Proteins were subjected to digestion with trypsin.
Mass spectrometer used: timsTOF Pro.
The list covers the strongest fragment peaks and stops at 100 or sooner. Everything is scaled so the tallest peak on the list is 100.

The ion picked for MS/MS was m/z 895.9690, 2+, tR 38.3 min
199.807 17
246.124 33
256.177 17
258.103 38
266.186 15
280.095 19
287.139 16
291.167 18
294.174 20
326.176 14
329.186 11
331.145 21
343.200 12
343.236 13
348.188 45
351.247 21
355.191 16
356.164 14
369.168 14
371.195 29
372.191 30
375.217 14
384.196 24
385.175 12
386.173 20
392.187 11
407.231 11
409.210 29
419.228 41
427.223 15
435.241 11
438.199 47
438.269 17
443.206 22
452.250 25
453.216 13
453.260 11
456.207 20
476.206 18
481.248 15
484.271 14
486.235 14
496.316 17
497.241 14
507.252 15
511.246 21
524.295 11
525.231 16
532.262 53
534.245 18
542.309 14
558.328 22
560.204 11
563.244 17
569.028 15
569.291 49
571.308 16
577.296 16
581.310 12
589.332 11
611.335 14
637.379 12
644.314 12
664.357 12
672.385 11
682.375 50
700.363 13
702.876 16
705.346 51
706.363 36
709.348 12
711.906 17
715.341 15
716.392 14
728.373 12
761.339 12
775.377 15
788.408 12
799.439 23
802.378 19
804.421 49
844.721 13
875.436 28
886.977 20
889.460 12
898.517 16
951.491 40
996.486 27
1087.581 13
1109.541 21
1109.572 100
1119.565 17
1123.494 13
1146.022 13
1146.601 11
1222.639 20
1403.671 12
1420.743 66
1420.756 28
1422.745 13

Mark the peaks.
y3	291.167
a4	343.200
y4	348.188
b4	371.195
internal-ADPT	385.175
y5	419.228
b6	569.291
b7-H2O	664.357
b7	682.375
y8	705.346
y9	804.421
precursor-H2O++	886.977
y10	951.491
y12	1109.572
y13	1222.639
y15	1420.743

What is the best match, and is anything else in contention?
IAADPTISAFVTANAGSGK
Conf.: 99%

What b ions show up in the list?
b4, b6 and b7.

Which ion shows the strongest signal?
The identity of the m/z 1109.572 peak is y12: the last 12 residues (SAFVTANAGSGK), charge 1+.

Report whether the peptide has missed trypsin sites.
No site was missed.